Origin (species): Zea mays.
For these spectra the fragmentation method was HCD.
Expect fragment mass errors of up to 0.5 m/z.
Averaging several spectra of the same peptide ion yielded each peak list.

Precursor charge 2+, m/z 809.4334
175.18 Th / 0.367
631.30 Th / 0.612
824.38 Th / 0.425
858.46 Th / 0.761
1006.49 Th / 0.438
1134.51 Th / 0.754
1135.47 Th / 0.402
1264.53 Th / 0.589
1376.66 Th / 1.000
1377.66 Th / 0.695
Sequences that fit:
* LQIEEFVQSQQLR (0.90)
Mods: none; Matched intensity: 76%; Bonds covered: 5 of 12; Order not shown by the fragments: L1-Q2, I3-E4, E5-F6, V7-Q8, S9-L12
Peak labels: 175.18 -> y1 | 631.30 -> y5 | 858.46 -> y7 | 1134.51 -> y9 | 1135.47 -> y9 iso1 | 1376.66 -> y11 | 1377.66 -> y11 iso1